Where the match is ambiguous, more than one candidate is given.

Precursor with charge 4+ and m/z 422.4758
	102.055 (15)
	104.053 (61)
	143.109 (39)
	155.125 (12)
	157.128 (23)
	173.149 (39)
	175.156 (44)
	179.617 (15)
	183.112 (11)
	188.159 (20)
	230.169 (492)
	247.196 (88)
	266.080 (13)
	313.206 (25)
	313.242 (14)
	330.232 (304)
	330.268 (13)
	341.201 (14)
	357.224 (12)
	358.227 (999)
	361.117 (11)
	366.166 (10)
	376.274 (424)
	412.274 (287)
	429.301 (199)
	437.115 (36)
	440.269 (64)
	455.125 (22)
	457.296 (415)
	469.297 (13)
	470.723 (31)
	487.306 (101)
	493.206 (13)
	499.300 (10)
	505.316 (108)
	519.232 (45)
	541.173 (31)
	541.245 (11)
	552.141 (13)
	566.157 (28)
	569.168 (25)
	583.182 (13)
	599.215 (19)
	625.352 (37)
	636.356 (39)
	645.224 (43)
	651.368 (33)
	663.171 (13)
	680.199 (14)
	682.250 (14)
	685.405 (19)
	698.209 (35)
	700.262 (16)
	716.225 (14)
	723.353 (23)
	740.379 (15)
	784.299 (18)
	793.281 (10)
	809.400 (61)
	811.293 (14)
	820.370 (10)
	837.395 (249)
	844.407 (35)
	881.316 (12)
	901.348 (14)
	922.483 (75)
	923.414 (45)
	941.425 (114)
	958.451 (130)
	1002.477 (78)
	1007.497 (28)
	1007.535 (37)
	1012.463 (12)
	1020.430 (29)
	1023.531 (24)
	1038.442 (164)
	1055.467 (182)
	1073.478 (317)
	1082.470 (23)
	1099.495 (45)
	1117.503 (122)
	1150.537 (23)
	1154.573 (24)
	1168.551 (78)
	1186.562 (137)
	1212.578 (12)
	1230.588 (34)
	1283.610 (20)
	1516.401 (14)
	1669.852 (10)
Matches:
1. (+229.16)-QVLDNLTMEK(+229.16) plus a calcium ion in place of two protons (+37.947 Da), site not determined (90%)
Source protein: Keratin, type I cytoskeletal 9 (KRT9, P35527)
Organism: Homo sapiens
Observed mass: 1685.874 Da
Peak identities:
E immonium	102.06
M immonium	104.05
intact tag	230.17
a1	330.23
b1	358.23
y1	376.27
a2	429.30
b2-NH3	440.27
b2	457.30
y2-H2O	487.31
y2	505.32
y3	636.36
b4	723.35
a5	809.40
b5-NH3	820.37
b5	837.40
y7-H2O	1099.50
y7	1117.50
y8-H2O	1212.58
y8	1230.59

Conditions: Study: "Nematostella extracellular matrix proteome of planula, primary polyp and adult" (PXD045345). Taxonomy: Nematostella vectensis. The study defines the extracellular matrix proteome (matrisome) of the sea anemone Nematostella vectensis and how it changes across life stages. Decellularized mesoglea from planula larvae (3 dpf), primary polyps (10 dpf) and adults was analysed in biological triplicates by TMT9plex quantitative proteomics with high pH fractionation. Sample conditions: material: decellularized mesoglea (extracellular matrix). Digestion: trypsin. Acquisition was done on Q Exactive.